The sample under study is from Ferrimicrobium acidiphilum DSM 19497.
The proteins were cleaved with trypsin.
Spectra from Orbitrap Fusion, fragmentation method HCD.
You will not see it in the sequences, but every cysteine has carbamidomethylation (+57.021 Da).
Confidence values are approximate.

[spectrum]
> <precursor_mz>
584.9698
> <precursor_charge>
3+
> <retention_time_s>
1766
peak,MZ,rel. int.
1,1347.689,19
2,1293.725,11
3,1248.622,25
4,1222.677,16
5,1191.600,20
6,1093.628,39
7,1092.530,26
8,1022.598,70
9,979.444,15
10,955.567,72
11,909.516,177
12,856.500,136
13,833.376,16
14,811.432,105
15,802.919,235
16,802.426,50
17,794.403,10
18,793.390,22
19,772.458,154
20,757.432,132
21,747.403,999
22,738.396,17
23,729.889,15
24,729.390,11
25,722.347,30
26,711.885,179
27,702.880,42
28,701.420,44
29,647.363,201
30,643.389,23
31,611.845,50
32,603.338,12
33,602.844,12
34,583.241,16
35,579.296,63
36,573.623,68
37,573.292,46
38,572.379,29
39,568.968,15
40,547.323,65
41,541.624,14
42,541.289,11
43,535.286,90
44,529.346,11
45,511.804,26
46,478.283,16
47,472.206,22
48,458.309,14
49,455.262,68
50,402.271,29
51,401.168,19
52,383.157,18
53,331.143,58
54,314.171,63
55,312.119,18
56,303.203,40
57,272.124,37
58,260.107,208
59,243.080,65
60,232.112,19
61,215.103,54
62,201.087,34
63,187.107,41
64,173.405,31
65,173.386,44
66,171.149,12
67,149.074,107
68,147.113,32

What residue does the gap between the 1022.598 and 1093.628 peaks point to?
A gap of 71.030 fits alanine (A), residue mass 71.037.

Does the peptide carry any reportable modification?
No modification to report.

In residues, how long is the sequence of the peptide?
Length: 17 residues.

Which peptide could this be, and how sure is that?
MQAEAEALHAEGIVGVK
Confidence: very strong, 99%

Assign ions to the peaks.
y15(2+) 747.40, y16-17(2+) 802.92, b2 260.11, y13(2+) 647.36, y14(2+) 711.89, y9 909.52, y8 772.46, y16(2+) 811.43, y10 1022.60, y9(2+) 455.26, b2-17 243.08, y11(2+) 547.32, p-17(3+) 579.30, internal-EAL 314.17, b3 331.14, y16-18(2+) 802.43, y12(2+) 611.85, y7 701.42, y14-18(2+) 702.88, y3 303.20, y11 1093.63, internal-AEA 272.12, internal-AE 201.09, y1 147.11, y4 402.27, y6 572.38, y10(2+) 511.80, a2 232.11, internal-AEAE 401.17, y15-18(2+) 738.40, y12 1222.68, y16(3+) isotope 541.62, y12-18(2+) 602.84, y16(3+) 541.29, y13 1293.73